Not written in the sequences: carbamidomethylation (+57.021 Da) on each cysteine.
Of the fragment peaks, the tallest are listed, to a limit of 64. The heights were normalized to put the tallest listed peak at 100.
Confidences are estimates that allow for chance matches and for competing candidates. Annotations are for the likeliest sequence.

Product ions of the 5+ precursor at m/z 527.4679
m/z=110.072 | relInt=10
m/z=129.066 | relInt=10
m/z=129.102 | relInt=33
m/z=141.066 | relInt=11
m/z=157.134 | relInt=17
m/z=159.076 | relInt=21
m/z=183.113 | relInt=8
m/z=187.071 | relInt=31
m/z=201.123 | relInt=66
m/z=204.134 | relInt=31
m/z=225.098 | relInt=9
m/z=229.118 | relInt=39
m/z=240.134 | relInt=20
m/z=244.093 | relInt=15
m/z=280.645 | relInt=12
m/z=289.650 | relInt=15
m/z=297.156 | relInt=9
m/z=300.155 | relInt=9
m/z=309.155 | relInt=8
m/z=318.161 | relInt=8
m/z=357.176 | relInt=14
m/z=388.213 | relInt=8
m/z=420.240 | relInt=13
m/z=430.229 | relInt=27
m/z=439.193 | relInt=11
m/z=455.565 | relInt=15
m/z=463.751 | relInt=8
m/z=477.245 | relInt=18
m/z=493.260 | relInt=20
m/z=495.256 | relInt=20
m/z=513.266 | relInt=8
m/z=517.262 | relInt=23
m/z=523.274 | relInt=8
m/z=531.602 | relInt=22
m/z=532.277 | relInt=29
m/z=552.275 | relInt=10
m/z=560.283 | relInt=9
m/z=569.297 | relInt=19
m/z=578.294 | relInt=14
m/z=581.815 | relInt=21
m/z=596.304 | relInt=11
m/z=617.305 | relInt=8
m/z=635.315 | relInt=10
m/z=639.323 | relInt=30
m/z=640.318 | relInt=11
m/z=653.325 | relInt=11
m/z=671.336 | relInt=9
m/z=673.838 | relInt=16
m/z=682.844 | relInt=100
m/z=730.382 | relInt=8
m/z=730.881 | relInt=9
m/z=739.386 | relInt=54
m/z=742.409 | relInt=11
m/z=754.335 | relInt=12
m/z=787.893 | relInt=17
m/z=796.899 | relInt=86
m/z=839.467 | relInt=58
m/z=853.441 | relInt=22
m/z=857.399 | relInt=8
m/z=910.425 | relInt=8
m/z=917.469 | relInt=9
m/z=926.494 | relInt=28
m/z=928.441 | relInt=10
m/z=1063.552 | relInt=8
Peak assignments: 682.844 y13^2; 796.899 y15^2; 201.123 internal LS; 839.467 y8; 739.386 y14^2; 229.118 internal LD; 129.102 y1-H2O; 204.134 y2; 187.071 internal GE; 639.323 y12^2; 532.277 y10^2; 926.494 y9; 430.229 y4; 517.262 y5; 853.441 y16^2; 531.602 y15^3; 159.076 internal TG; 581.815 y11^2; 240.134 b2-H2O; 493.260 y14^3; 495.256 b5-H2O; 569.297 y16^3; 787.893 y15-H2O^2; 673.838 y13-H2O^2; 244.093 internal GEG; 455.565 y13^3; 357.176 internal GPTT; 653.325 b7-H2O; 439.193 internal SDVH; 742.409 y7; 596.304 b6-H2O; 141.066 internal TG-H2O; 635.315 b13^2; 928.441 b10; 110.072 imm(H); 129.066 internal GA; 297.156 b3-H2O; 917.469 y18^2; 300.155 internal PTT; 671.336 b7; 730.881 y14-H2O^2+i; 225.098 internal HS; 730.382 y14-H2O^2; 183.113 internal LS-H2O; 523.274 y10-H2O^2; 513.266 b5; 857.399 b9; 910.425 b10-H2O; 388.213 y11^3; 463.751 y9^2; 1063.552 y10
First choice: EKGPTTGEGALDLSDVHSPPKSPEGK
P(correct): 99%
PTMs: none; Monoisotopic mass: 2632.2980 Da; Error: +1.9 ppm; Intensity explained: 88%; Bonds covered: 17 of 25; Observed mass: 2632.303 Da

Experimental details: Derived from Homo sapiens. The protease here was trypsin. Fragmentation used: HCD.